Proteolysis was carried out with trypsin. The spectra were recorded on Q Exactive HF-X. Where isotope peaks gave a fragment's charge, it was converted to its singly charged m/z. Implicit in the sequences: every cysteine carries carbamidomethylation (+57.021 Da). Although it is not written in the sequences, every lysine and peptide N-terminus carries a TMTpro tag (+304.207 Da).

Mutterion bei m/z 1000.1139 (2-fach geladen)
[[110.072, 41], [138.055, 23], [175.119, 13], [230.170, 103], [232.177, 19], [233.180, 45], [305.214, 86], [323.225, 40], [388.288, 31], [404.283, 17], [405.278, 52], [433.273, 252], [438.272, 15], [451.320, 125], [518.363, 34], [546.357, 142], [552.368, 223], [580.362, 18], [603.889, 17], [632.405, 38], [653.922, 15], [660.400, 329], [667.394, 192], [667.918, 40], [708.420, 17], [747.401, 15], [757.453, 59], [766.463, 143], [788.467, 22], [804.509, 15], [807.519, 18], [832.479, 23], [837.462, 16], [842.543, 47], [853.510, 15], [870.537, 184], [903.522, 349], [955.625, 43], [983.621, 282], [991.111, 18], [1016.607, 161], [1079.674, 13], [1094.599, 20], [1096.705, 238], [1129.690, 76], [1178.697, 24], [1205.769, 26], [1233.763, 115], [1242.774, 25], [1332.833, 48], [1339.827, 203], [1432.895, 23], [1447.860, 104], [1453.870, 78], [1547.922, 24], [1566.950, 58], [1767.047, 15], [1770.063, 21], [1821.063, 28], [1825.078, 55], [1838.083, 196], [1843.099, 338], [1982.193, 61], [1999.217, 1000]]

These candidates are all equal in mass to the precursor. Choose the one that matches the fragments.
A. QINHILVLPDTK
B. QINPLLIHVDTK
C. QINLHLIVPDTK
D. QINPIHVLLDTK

Final answer: B, QINPLLIHVDTK. Match counts for b and y ions: 11 for A, 21 for B, 11 for C and 15 for D.

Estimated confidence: 0.99
Fragment assignments:
mz,ion
451.320,y1
552.368,y2
667.394,y3
766.463,y4
903.522,y5
1016.607,y6
1129.690,y7
1242.774,y8
1339.827,y9
1453.870,y10
1566.950,y11
433.273,b1
546.357,b2
660.400,b3
757.453,b4
870.537,b5
983.621,b6
1096.705,b7
1233.763,b8
1332.833,b9
1447.860,b10
853.510,b5-NH3
1079.674,b7-NH3
405.278,a1
518.363,a2
632.405,a3
842.543,a5
955.625,a6
1205.769,a8
991.111,prec-H2O++
1999.217,prec
438.272,internal-INPL
110.072,immonium H
305.214,cleaved tag